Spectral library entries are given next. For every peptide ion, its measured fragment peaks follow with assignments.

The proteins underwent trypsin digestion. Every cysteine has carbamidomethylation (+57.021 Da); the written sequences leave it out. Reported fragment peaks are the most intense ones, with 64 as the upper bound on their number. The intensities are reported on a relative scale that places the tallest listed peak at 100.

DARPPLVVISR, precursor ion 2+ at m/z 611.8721
84.080|21
86.095|42 imm L/I
110.067|21
112.077|16
129.098|31
136.060|63
175.115|31 y1+
199.143|16
200.140|31
211.111|36
303.175|16
308.197|21 int(PPL)
315.172|21 a3+
326.159|31 b3-NH3+
379.270|36
381.286|21
407.265|26
409.277|16
438.180|25
504.284|10
554.363|31 y10++
573.367|23 y5+
634.435|16
637.302|10
640.801|10
650.386|21 b6+
672.290|10
698.388|10
721.443|16 a7+
749.451|26 b7+
755.271|10
794.300|10
820.501|21
843.367|10
848.498|16 b8+
880.588|100 y8+
891.499|10
896.536|10
928.458|10
1020.638|10
1196.568|5
1278.590|5
1346.254|5
1401.111|5
1401.690|6
Match confidence: 99%

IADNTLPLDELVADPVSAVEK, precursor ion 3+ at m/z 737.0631
86.094|94 imm L/I
120.080|56
136.060|100
175.113|28
183.146|28
201.124|33
216.090|33
240.128|44
258.142|28 y2-H2O+
282.128|28
284.154|28
312.046|33
326.167|61
330.060|28
355.196|78
375.220|39 y3+
426.199|39
427.223|22
452.209|46
455.220|83 int(PLDE)
471.220|22
515.251|39 b5+
533.295|35 y5+
600.323|22
610.329|22 b6-H2O+
611.331|25 b6-NH3+
632.371|28 y6+
640.329|28
667.372|17 int(PLDELV)
671.304|28
699.348|83
729.431|89 y7+
781.356|17
798.402|33
798.464|23
831.432|17
844.463|22 y8+
878.378|11
915.508|39 y9+
946.522|28 y18-H2O++
953.494|17 b9+
1009.582|11
1014.573|22 y10+
1037.553|17
1060.572|11
1082.545|17 b10+
1085.299|11
1098.466|11
1116.363|11
1229.973|11
1304.595|6
1304.657|6
1449.669|6
1449.739|6
1498.575|6
Match confidence: 99%